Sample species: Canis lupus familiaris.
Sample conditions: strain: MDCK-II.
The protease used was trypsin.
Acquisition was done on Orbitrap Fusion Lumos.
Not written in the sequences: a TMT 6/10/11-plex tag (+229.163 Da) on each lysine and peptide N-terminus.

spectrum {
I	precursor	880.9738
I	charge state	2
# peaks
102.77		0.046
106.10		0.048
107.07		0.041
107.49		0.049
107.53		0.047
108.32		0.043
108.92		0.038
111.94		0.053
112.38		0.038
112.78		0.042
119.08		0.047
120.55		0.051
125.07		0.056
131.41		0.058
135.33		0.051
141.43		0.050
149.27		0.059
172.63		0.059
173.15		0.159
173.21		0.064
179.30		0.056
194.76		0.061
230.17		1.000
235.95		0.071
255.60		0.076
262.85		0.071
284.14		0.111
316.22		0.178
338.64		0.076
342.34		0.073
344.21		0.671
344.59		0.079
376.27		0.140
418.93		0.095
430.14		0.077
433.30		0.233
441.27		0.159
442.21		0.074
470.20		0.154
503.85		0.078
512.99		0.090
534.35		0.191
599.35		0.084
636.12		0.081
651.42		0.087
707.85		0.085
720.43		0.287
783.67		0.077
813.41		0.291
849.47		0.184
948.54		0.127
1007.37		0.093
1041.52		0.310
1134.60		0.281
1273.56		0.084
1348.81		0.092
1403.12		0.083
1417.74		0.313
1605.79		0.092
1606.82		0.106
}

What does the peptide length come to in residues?
11 amino acid residues.

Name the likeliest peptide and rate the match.
  NPWGEVEWTGK | confident

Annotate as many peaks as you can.
intact tag: 230.17
b1: 344.21
y10: 1417.74
b7: 1041.52
b5: 813.41
y4: 720.43
y8: 1134.60
y2: 433.30
y3: 534.35
y5: 849.47
a1: 316.22
b2: 441.27
int. PWGE: 470.20
y1: 376.27
y6: 948.54
int. PW: 284.14
a3: 599.35

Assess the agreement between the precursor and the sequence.
The deviation from the calculated m/z of 880.9722 is +1.8 ppm.

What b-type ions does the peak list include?
b1, b2, b5 and b7.

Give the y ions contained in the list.
y1, y2, y3, y4, y5, y6, y8 and y10.

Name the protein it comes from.
Calpain-2 catalytic subunit (CAPN2, A0A8C0SUD0), residues 286 to 296.